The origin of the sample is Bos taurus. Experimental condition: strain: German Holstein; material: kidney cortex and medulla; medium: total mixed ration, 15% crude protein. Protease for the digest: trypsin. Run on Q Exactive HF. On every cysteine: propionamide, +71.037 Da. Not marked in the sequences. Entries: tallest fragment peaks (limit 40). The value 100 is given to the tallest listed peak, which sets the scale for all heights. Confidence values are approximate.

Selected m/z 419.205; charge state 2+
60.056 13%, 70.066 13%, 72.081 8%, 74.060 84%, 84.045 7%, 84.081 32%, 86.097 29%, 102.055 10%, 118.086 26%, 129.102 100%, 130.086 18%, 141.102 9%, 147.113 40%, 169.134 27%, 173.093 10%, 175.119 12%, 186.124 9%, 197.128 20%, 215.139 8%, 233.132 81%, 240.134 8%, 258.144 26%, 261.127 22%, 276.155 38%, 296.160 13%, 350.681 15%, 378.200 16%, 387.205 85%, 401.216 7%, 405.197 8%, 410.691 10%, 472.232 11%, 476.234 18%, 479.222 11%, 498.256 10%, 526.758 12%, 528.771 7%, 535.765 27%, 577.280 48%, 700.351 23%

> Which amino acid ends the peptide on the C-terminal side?
Lysine [K].

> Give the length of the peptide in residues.
A total of 7 residues.

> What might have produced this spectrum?
M[Oxidation]LTAEEK [0.99]

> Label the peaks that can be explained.
imm. T (74.060), imm. E-H2O (84.045), imm. K-NH3 (84.081), imm. L/I (86.097), imm. E (102.055), y(1)-H2O (129.102), y(1)-NH3 (130.086), y(1) (147.113), b(2)-CH4SO (197.128), a(2) (233.132), y(2)-H2O (258.144), b(2) (261.127), y(2) (276.155), precursor-CH4SO++ (387.205), y(3) (405.197), precursor-NH3++ (410.691), y(4) (476.234), b(5)-CH4SO (498.256), y(5) (577.280)

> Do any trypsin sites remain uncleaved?
Missed cleavages: none.